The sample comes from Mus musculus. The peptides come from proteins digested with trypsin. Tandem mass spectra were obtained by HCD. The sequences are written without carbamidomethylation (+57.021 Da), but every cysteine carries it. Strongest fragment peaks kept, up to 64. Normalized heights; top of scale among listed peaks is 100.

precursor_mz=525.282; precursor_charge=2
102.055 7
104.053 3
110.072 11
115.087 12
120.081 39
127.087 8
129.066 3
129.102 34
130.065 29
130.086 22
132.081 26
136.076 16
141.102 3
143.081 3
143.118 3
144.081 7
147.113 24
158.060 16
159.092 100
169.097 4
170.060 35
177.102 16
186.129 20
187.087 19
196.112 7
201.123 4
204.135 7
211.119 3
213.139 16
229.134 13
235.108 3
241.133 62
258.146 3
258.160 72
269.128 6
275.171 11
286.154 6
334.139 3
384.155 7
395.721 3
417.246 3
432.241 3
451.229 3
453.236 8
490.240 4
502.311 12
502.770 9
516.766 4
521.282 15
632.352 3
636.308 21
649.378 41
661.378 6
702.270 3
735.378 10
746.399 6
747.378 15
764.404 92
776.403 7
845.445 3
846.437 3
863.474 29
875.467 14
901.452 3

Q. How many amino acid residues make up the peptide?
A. The peptide is 9 residues long.

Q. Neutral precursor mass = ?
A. It is 1048.549 Da, since (m/z − 1.00728) × 2 gives that value.

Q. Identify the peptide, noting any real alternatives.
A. WVDFARGAK (0.99)

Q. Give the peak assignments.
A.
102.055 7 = unknown
104.053 3 = unknown
110.072 11 = unknown
115.087 12 = unknown
120.081 39 = Imm-F
127.087 8 = unknown
129.066 3 = int(GA)
129.102 34 = y1-H2O+
130.065 29 = unknown
130.086 22 = y1-NH3+
132.081 26 = unknown
136.076 16 = unknown
141.102 3 = unknown
143.081 3 = unknown
143.118 3 = unknown
144.081 7 = unknown
147.113 24 = y1+
158.060 16 = unknown
159.092 100 = Imm-W
169.097 4 = unknown
170.060 35 = unknown
177.102 16 = unknown
186.129 20 = unknown
187.087 19 = unknown
196.112 7 = unknown
201.123 4 = y2-NH3+
204.135 7 = unknown
211.119 3 = unknown
213.139 16 = unknown
229.134 13 = unknown
235.108 3 = unknown
241.133 62 = unknown
258.146 3 = y3-NH3+
258.160 72 = a2+
269.128 6 = unknown
275.171 11 = y3+
286.154 6 = b2+
334.139 3 = int(DFA)
384.155 7 = unknown
395.721 3 = unknown
417.246 3 = unknown
432.241 3 = y8++
451.229 3 = unknown
453.236 8 = unknown
490.240 4 = int(DFAR)
502.311 12 = y5+
502.770 9 = unknown
516.766 4 = prec-NH3++
521.282 15 = unknown
632.352 3 = y6-NH3+
636.308 21 = unknown
649.378 41 = y6+
661.378 6 = unknown
702.270 3 = unknown
735.378 10 = unknown
746.399 6 = y7-H2O+
747.378 15 = y7-NH3+
764.404 92 = y7+
776.403 7 = unknown
845.445 3 = unknown
846.437 3 = unknown
863.474 29 = y8+
875.467 14 = unknown
901.452 3 = unknown